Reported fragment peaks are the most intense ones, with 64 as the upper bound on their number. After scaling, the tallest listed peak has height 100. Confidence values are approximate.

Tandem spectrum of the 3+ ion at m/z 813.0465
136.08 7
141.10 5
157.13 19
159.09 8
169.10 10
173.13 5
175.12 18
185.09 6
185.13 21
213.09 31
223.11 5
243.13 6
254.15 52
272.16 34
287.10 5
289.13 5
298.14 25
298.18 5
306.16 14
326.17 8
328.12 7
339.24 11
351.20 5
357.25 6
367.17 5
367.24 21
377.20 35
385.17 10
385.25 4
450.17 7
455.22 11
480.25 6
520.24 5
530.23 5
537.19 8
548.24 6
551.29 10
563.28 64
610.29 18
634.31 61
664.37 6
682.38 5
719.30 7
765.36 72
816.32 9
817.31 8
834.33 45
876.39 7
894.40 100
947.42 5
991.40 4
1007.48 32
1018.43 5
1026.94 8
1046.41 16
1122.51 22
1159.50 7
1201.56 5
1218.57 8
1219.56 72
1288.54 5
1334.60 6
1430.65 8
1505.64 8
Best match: ALSLPAESYGNDPDIEMAWAMR [0.99]
Modified residues: none
Calculated monoisotopic mass: 2436.1090 Da
Precursor error: +3.6 ppm
Matched intensity: 83%
Taxon: Homo sapiens
Observed mass: 2436.118 Da
Order not shown by the fragments: A1-L2, P5-E7, S8-N11
Fragment ions: y1 +R (175.12), y2 +M (306.16), y3 +A (377.20), y4 +W (563.28), y5 +A (634.31), y6 +M (765.36), y7 +E (894.40), y8 +I (1007.48), y9 +D (1122.51), y10 +P (1219.56), y10++ (610.29), y11 +D (1334.60), y18++ (1026.94), b2 +AL (185.13), b3 +S (272.16), b4 +L (385.25), b7 +PAE (682.38), b12 (1218.57), b14 +PD (1430.65), y2-NH3 (289.13), y7-H2O (876.39), y18-NH3++ (1018.43), b3-H2O (254.15), b4-H2O (367.24), b7-H2O (664.37), a2 (157.13), a4 (357.25), internal-PA-CO (141.10), internal-PA (169.10), internal-DP-CO (185.09), internal-DP (213.09), internal-IE (243.13), internal-GND (287.10), internal-PAE (298.14), internal-SLP (298.18), internal-PDI (326.17), internal-DPD (328.12), internal-PAES (385.17), internal-YGND (450.17), internal-PDIE (455.22), internal-PAESY (548.24), immonium Y (136.08), immonium W (159.09)

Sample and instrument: This sample is of Homo sapiens origin. Fragmentation mode: HCD.